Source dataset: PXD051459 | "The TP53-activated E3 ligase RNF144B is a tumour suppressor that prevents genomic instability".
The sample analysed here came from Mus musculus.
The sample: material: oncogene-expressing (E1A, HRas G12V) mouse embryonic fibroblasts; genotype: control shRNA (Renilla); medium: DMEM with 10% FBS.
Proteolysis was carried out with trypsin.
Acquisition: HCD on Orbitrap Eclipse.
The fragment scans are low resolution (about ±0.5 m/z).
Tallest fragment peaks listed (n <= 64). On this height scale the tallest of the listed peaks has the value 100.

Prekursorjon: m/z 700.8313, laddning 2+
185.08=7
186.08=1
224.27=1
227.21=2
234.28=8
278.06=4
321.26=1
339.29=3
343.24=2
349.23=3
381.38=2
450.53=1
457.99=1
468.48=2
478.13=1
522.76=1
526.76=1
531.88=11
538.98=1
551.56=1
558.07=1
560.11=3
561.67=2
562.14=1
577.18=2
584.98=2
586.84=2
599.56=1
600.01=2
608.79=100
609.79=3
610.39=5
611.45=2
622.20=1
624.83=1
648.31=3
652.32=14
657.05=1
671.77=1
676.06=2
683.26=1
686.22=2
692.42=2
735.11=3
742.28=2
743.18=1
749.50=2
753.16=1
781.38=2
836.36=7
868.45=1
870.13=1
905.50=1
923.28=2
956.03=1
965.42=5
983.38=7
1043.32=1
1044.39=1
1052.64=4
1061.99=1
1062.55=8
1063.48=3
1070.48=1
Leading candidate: PSPGPETSAVEDSK [0.99]
Mods: none; Elemental formula: C58H93N15O25; Share of listed intensity explained: 64%; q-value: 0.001; From protein: Pleckstrin homology domain-containing family O member 2 (Plekho2, Q8K124); Neutral mass: 1399.648 Da; Residues whose order the peaks leave open: P3-G4, T7-E11, S13-K14
Interpreted peaks:
ion	m/z
y2	234.28
y3	349.23
y8	836.36
y9	965.42
y10	1062.55
y10^2+	531.88
y12^2+	608.79
y13^2+	652.32
b2	185.08
b4	339.29
b11	1052.64
y10 isotope	1063.48